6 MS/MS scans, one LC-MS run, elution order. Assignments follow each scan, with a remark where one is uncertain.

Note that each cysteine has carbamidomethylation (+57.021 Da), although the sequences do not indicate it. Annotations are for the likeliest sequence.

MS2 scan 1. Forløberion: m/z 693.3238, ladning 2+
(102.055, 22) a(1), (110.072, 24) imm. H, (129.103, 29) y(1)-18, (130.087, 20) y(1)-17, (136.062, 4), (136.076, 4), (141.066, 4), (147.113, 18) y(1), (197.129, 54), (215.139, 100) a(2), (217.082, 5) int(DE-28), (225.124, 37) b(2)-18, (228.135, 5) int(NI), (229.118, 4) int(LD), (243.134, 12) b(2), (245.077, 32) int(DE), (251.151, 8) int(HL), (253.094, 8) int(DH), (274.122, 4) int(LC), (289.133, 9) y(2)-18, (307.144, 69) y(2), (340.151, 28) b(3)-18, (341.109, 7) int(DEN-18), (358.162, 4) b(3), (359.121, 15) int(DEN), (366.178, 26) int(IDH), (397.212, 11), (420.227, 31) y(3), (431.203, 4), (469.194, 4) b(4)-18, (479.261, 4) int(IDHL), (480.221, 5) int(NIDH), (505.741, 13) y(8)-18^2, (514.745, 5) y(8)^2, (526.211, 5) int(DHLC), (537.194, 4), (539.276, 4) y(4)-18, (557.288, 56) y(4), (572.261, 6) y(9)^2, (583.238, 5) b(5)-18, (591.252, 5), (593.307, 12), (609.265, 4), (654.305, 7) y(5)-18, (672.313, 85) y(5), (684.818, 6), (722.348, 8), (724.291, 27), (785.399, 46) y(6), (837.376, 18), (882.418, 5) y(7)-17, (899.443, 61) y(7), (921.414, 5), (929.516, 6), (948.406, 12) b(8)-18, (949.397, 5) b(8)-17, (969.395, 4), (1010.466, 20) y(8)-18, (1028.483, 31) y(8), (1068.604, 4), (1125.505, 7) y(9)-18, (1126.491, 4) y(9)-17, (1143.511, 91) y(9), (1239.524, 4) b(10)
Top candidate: ELDENIDHLCK
Conf.: secure
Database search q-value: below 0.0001; Precursor neutral mass: 1384.633 Da; Residues the ladder does not order: E1-L2

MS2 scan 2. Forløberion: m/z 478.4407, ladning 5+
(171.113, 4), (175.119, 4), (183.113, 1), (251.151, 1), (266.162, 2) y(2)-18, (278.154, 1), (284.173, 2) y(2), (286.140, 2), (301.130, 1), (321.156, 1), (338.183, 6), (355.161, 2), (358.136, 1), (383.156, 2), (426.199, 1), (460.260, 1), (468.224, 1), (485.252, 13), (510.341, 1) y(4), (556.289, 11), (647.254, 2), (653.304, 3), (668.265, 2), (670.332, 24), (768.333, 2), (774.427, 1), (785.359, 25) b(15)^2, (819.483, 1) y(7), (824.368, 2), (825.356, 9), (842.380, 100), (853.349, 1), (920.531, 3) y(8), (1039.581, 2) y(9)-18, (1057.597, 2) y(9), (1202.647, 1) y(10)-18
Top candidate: GGLADHSEQTTAYHTATHLLHK
Conf.: uncertain
Precursor neutral mass: 2387.167 Da
Probable co-eluting peptide: IGDNAFYR, 2+, precursor 478.24. Ions: b(2) 171.113, y(1) 175.119, b(3) 286.140, y(2) 338.183, y(3) 485.252, y(4) 556.289, y(5) 670.332, y(7) 842.380

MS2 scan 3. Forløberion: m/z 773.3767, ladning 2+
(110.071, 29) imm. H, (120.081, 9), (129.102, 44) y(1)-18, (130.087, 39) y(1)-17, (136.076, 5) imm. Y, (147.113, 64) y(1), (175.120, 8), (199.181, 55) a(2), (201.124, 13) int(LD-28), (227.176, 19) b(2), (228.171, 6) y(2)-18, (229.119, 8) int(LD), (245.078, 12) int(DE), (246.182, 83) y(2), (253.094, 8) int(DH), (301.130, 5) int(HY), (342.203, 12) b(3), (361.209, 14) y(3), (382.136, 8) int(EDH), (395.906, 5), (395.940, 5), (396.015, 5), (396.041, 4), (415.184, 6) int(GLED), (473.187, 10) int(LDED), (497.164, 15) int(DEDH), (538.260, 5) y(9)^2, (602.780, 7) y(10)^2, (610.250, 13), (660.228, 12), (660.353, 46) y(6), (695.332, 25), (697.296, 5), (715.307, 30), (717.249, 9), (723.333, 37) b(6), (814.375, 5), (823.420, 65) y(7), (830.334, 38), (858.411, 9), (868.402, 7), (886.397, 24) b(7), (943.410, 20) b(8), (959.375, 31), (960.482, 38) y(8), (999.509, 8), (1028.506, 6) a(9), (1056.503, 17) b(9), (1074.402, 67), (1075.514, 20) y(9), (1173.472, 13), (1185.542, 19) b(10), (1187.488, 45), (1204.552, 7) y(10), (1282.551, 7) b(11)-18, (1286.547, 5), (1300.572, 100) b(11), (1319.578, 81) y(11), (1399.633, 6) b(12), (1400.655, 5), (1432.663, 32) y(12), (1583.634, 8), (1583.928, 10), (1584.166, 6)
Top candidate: ILDEDHYGLEDVK
Conf.: secure
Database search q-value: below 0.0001; Precursor neutral mass: 1544.739 Da; Residues the ladder does not order: none

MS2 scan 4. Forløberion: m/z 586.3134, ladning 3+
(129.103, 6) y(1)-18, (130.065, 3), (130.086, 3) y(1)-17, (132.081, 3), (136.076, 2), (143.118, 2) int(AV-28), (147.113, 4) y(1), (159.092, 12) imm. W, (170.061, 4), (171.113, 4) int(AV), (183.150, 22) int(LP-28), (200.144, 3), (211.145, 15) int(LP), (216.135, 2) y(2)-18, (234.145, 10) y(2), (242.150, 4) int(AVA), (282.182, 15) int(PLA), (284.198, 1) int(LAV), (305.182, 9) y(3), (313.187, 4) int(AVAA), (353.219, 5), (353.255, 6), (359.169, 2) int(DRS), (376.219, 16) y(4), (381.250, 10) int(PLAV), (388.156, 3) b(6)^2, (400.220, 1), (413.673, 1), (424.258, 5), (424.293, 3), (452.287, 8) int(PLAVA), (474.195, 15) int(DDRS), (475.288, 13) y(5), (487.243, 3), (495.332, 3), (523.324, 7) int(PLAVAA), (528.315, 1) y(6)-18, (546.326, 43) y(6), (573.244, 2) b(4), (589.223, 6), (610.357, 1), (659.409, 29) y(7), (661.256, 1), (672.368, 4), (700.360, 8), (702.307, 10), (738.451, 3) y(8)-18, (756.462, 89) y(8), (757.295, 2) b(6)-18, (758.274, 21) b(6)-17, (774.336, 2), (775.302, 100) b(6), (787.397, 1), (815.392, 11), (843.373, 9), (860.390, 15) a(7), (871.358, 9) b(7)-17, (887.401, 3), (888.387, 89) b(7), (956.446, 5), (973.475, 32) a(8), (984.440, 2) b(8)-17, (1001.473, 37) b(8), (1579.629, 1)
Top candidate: WDDRSDLLPLAVAASK
Conf.: secure
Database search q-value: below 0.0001; Precursor neutral mass: 1755.918 Da; Residues the ladder does not order: W1-R4, S5-D6

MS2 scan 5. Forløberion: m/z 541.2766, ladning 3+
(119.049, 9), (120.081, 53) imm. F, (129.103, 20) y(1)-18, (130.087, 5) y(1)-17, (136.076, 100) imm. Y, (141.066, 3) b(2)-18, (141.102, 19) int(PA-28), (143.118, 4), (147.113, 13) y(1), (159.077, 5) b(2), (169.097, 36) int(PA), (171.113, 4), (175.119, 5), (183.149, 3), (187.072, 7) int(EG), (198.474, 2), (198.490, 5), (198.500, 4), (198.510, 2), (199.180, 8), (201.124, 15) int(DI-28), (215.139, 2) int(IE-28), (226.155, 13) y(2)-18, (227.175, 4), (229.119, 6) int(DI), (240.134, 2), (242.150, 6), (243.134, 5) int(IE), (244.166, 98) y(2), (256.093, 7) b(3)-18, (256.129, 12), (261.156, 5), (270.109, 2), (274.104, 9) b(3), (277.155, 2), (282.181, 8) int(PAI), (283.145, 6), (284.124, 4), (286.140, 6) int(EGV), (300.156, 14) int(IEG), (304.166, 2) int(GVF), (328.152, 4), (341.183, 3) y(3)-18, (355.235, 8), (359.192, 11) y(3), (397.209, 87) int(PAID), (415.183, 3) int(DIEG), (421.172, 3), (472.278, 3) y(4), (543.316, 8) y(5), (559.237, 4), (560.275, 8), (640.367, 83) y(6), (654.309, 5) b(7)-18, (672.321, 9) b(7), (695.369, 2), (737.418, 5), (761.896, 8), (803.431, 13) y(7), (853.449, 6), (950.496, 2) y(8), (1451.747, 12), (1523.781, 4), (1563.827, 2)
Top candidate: ASDIEGVFYPAIDPK
Conf.: secure
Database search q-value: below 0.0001; Precursor neutral mass: 1620.808 Da; Residues the ladder does not order: A1-S2, I4-V7

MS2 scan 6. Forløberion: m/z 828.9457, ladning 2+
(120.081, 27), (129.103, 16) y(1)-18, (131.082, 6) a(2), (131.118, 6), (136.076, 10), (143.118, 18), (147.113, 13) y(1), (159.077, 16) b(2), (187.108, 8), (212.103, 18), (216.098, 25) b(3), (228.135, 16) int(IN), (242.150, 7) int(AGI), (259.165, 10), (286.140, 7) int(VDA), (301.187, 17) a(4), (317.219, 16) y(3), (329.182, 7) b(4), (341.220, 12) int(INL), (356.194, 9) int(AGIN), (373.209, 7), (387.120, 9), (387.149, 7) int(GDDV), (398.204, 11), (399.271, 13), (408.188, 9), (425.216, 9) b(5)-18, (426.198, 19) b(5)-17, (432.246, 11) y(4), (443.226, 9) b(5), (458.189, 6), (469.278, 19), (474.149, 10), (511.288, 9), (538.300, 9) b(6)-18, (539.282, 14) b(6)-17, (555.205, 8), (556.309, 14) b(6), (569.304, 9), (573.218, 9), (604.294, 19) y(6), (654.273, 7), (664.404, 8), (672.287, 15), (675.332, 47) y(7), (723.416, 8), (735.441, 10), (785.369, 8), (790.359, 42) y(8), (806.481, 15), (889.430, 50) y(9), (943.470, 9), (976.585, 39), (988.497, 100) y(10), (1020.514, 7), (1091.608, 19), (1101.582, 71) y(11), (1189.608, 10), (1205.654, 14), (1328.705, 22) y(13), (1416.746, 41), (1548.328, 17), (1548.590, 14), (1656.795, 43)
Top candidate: SAGINLIVVDAGDDVAK
Conf.: secure
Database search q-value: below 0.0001; Precursor neutral mass: 1655.877 Da; Residues the ladder does not order: S1-A2, G12-D13, V15-A16

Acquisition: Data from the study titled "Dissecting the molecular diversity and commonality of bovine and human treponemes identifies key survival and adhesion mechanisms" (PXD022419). Conditions of this sample: organism: Treponema phagedenis; material: cell pellet. Cleaved with trypsin. The mass spectrometer was Q Exactive.